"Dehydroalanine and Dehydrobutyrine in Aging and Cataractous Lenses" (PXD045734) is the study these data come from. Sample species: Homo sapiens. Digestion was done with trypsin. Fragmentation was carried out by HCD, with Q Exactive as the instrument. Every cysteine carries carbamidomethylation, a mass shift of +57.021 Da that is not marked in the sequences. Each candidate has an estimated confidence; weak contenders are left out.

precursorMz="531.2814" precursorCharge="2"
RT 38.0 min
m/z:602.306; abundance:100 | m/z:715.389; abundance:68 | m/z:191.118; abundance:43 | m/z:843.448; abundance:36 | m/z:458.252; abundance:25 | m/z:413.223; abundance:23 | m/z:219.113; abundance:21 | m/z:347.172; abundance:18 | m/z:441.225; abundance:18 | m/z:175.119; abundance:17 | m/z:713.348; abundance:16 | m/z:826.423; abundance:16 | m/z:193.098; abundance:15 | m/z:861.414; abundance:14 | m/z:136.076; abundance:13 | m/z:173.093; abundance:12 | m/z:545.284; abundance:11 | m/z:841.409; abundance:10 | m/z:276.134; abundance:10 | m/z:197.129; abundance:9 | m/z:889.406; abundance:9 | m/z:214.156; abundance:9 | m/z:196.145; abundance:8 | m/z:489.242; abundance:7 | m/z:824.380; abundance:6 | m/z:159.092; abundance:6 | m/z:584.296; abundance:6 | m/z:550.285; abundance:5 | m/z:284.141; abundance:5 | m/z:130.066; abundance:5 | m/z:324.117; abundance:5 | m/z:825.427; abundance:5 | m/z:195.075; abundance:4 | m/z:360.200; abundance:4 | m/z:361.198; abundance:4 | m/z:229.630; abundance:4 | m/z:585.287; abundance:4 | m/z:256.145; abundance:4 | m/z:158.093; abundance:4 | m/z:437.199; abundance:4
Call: AFQIGSPWR [95%]
Formula: C50H72N14O12
Mass error: +2.7 ppm
Explained intensity: 72%
Specificity: one end was not made by the enzyme
Stretches of unproven order: A1-F2
What each peak is: 175.119 is y1 +R; 361.198 is y2 +W; 458.252 is y3 +P; 545.284 is y4 +S; 602.306 is y5 +G; 715.389 is y6 +I; 843.448 is y7 +Q; 219.113 is b2 +AF; 347.172 is b3 +Q; 158.093 is y1-NH3; 441.225 is y3-NH3; 584.296 is y5-H2O; 826.423 is y7-NH3; 413.223 is y7-H2O²⁺; 191.118 is a2; 256.145 is PW-CO internal; 276.134 is FQ internal; 284.141 is PW internal; 159.092 is immonium W